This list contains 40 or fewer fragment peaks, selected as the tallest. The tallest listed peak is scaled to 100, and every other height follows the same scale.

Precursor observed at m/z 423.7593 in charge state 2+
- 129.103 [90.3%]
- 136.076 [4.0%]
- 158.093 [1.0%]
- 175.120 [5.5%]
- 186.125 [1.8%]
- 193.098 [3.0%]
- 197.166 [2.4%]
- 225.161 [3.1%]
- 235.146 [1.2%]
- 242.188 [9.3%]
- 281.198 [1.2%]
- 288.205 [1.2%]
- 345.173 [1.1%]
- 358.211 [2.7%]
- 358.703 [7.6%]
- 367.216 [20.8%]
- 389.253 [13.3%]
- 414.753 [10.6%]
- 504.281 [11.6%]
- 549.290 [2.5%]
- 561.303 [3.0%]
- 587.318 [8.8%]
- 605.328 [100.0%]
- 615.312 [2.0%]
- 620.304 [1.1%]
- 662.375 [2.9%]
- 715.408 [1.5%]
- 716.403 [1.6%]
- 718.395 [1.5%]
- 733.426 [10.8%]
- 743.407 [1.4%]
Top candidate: LKTDTLR (confident)
Formula: C36H67N11O12; Share of listed intensity explained: 64%; Bonds covered: 6 of 6; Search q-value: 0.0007; From protein: Predicted metal-binding protein (DEACI_0861, A0A8S0W6X1); Location: 22-28; Organism: Acididesulfobacillus acetoxydans
Peak annotations: 175.120 y1 | 288.205 y2 | 389.253 y3 | 504.281 y4 | 605.328 y5 | 733.426 y6 | 367.216 y6(2+) | 242.188 b2 | 158.093 y1-17 | 587.318 y5-18 | 715.408 y6-18 | 716.403 y6-17 | 358.211 y6-18(2+) | 358.703 y6-17(2+) | 225.161 b2-17 | 414.753 prec-18(2+)

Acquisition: Taxon: Acididesulfobacillus acetoxydans. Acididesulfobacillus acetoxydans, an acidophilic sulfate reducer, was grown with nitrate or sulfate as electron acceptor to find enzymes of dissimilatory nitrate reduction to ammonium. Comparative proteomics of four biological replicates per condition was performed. Enzyme used for proteolysis: trypsin. The spectra come from Orbitrap Exploris 480, and fragmentation was by HCD.